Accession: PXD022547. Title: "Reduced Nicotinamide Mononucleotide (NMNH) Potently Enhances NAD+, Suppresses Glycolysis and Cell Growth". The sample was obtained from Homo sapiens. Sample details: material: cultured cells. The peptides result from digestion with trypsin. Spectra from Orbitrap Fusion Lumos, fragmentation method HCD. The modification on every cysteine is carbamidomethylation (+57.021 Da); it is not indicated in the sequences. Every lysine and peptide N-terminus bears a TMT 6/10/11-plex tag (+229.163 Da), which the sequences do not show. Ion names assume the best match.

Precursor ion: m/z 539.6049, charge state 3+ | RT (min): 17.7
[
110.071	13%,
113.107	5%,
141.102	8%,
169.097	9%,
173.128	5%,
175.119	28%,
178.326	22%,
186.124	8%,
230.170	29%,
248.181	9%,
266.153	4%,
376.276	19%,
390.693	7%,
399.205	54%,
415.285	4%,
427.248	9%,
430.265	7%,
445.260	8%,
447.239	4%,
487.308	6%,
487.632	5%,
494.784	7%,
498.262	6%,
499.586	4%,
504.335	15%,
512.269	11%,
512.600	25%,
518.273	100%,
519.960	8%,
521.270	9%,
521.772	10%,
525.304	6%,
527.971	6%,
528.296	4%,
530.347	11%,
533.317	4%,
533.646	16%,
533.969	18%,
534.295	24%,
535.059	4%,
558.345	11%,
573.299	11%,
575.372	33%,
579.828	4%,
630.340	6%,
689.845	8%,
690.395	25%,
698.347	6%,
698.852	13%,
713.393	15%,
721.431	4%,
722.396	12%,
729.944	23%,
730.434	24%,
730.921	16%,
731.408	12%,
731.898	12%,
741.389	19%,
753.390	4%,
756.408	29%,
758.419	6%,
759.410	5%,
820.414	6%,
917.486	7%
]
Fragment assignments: y1 +R 175.12 | y4++ +EAR 266.15 | y6++ +HE 399.21 | b3 +SAG 445.26 | b4 +I 558.35 | b6 +M(+15.99)D 820.41 | y6-NH3++ 390.69 | b3-H2O 427.25 | b6-CH4SO 756.41 | a4 530.35 | p-CH4SO+++ 518.27 | immonium H 110.07 | tag ion 230.17
Possible sequences:
- SAGIM(+15.99)DHEEARR | tentative
Observed mass: 1615.793 Da